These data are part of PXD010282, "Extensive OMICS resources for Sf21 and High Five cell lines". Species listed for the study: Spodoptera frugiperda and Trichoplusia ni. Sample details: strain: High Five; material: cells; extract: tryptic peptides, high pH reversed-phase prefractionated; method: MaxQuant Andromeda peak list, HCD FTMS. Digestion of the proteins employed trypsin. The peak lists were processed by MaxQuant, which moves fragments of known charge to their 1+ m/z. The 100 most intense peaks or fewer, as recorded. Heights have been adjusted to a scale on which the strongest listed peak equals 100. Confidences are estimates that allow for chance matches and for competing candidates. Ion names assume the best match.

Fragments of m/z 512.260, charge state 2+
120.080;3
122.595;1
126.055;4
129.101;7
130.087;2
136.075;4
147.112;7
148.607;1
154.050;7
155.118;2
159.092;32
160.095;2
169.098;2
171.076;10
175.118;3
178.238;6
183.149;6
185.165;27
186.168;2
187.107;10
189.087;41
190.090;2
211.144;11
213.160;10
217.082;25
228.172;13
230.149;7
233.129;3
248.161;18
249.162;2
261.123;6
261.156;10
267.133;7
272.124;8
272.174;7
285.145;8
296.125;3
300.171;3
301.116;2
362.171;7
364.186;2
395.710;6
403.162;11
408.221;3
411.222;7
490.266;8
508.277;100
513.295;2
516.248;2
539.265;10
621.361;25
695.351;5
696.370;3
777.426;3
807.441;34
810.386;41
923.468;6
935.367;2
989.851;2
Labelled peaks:
y1	147.112
y2	248.161
y3	411.222
y4	508.277
y5	621.361
y6	807.441
b2	217.082
b3	403.162
b4	516.248
y1-H2O	129.101
y1-NH3	130.087
y2-H2O	230.149
y4-H2O	490.266
y6-NH3²⁺	395.710
a2	189.087
internal-LP-CO	183.149
internal-LP	211.144
internal-PY-CO	233.129
internal-PY	261.123
internal-WL-CO	272.174
internal-WL	300.171
internal-PYT	362.171
Imm-Y	136.075
Imm-W	159.092
Imm-W 13C	160.095
a2 13C	190.090
y2 13C	249.162
Peptide call: SEWLPYTK [0.99]
Modified residues: none | Monoisotopic mass: 1022.5073 Da | Matched intensity: 64% | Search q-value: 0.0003 | Protein's organism: Trichoplusia ni | Observed mass: 1022.505 Da | Order not fixed by the main ion series: S1-E2